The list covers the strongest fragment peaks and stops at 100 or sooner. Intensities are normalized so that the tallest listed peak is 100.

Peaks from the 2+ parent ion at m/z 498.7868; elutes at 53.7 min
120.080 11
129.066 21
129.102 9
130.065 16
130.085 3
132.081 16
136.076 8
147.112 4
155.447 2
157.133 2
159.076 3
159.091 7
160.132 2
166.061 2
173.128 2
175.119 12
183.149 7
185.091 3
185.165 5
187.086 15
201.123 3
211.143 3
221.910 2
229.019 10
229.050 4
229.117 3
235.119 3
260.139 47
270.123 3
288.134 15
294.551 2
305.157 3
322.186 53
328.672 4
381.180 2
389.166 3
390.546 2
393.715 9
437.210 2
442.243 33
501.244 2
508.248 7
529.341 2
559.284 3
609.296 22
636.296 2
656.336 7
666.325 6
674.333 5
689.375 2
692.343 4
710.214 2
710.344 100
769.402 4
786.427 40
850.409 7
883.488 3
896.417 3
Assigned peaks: 786.427 y6, 442.243 y7^2, 175.119 y1, 393.715 y6^2, 183.149 a2, 692.343 b6-NH3, 769.402 y6-NH3, 883.488 y7, 211.143 b2, 689.375 y5, 529.341 y4
Putative IDs:
1) LPPC[Carbamidomethyl]QLLR	98%
PTMs: carbamidomethylation on C4; Chemical formula: C44H77N13O11S; Matched intensity: 21%; Bond coverage: 5 of 7; Taxon: Homo sapiens; Neutral mass: 995.559 Da; Order taken from the database: Q5-L7
Probably co-isolated: TWTTADFR, charge 2, m/z 499.24; its peaks: 288.134 b2, 322.186 y2, 437.210 y3, 508.248 y4, 609.296 y5, 710.344 y6

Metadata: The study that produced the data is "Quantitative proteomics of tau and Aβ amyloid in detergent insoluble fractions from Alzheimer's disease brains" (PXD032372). The material is from Homo sapiens. Recorded for this sample: material: frontal cortex; clinical group: Alzheimer's disease. Protease for the digest: trypsin. Spectra were acquired by HCD fragmentation; the instrument was Orbitrap Eclipse.